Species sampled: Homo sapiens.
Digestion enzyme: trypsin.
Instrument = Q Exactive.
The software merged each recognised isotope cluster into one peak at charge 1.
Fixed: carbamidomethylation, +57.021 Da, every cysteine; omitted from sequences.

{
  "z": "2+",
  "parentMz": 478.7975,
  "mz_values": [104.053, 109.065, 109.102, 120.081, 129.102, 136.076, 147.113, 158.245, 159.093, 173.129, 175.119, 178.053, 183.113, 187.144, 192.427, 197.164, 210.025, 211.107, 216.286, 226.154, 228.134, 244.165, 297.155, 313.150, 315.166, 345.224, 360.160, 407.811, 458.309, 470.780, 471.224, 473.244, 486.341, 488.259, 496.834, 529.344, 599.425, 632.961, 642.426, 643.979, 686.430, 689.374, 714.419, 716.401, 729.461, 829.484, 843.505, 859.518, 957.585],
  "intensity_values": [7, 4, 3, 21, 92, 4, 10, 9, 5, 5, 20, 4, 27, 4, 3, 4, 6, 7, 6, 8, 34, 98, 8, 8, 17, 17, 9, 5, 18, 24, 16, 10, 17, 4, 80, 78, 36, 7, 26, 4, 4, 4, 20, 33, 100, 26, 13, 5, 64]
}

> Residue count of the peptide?
Residue count: 9.

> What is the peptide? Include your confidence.
LNSLAIGLR
Estimated probability: 99%

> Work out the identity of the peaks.
729.461 y7 | 529.344 y5 | 228.134 b2 | 642.426 y6 | 175.119 y1 | 458.309 y4 | 345.224 y3 | 315.166 b3 | 843.505 y8 | 297.155 b3-H2O | 211.107 b2-NH3

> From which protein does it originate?
Delta-1-pyrroline-5-carboxylate synthase (ALDH18A1, P54886), residues 433 to 441.

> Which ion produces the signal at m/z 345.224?
The ion observed at m/z 345.224 is y3. It represents the last 3 residues (GLR), charge 1+.

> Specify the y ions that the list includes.
y1, y3, y4, y5, y6, y7 and y8.

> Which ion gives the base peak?
m/z 729.461 corresponds to y7, i.e. the last 7 residues (SLAIGLR), charge 1+.